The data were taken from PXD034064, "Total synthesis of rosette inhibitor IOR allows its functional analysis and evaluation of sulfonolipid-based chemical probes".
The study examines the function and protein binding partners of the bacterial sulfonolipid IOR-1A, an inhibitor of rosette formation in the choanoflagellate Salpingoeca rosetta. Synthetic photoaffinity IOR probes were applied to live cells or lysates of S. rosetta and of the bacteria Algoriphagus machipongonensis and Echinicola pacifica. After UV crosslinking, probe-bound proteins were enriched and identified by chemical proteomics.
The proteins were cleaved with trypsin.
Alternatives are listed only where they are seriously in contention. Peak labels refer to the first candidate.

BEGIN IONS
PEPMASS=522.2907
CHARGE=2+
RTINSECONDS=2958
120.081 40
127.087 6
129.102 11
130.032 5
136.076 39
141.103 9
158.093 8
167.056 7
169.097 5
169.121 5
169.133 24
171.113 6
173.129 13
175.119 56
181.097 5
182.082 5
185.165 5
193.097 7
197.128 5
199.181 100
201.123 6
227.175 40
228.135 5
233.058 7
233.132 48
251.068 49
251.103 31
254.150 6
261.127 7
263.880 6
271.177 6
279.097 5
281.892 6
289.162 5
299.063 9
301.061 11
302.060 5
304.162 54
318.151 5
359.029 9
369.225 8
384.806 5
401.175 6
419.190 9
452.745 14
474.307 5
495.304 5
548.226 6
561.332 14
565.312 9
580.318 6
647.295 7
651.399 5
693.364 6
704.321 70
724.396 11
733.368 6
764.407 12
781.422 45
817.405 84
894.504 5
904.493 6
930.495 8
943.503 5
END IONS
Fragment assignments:
175.119,y1+ +R
304.162,y2+ +E
419.190,y3+ +D
548.226,y4+ +E
647.295,y5+ +V
704.321,y6+ +G
817.405,y7+ +I
930.495,y8+ +I
227.175,b2+ +II
158.093,y1-NH3+
401.175,y3-H2O+
199.181,a2+
171.113,internal IG
Candidate: IIIGVEDER
Match confidence: 99%
Chemical formula: C45H78N12O16 | Monoisotopic mass: 1042.5659 Da | Error: +0.9 ppm | Matched intensity: 44% | Bond coverage: 8 of 8 | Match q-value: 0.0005 | From protein: UDP-glucose 6-dehydrogenase (GCM10007049_33800, A0A918Q952) | Species: Echinicola pacifica | Neutral mass: 1042.567 Da